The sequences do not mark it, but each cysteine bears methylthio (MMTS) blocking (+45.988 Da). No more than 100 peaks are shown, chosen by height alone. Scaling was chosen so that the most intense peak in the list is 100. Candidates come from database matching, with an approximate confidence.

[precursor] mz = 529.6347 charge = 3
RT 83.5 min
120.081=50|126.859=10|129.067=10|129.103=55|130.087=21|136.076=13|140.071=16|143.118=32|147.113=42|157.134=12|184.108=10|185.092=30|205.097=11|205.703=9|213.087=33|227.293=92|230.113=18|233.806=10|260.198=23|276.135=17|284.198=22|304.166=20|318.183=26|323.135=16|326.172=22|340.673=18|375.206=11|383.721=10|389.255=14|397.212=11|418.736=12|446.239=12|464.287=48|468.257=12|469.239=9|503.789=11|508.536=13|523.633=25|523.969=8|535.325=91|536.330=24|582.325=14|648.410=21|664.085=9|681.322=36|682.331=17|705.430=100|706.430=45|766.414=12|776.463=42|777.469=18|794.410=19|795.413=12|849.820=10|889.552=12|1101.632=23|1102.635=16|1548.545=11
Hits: {"QTQKPDLAGLAGFLK": "confident, 99%"}
PTMs: none
Formula: C72H119N19O21
Theoretical neutral mass: 1585.8828 Da
Intensity explained: 69%
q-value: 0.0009
Order not shown by the fragments: Q1-T2, Q3-K4, P5-D6, G12-F13
Peak annotations: 705.430 y7, 535.325 y5, 129.103 y1-H2O, 120.081 imm. F, 464.287 y4, 706.430 y7+i, 776.463 y8, 147.113 y1, 681.322 b6-NH3, 213.087 b2-NH3, 318.183 int GFL, 523.633 precursor-H2O(3+), 536.330 y5+i, 1101.632 y11, 260.198 y2, 326.172 int PDL, 648.410 y6, 130.087 y1-NH3, 794.410 b7-NH3, 340.673 b6-H2O(2+), 777.469 y8+i, 230.113 b2, 682.331 b6-NH3+i, 276.135 int AGF, 1102.635 y11+i, 389.255 y3-H2O, 468.257 b4-H2O, 795.413 b7-NH3+i, 889.552 y9, 397.212 b7-H2O(2+), 205.097 int GF, 129.067 int AG, 469.239 b4-NH3, 523.969 precursor-H2O(3+)+i

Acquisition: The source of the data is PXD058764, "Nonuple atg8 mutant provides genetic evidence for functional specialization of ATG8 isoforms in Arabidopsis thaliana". Biological source: Arabidopsis thaliana. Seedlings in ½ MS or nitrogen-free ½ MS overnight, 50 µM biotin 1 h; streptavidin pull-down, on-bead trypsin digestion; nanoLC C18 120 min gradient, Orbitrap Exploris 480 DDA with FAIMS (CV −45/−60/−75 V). Recorded for this sample: strain: Col-0; material: seedlings, 7-day-old; extract: streptavidin pull-down of biotinylated proteins, on-bead trypsin digest. Cleaved with trypsin. The instrument was Orbitrap Exploris 480, and the fragmentation method was HCD.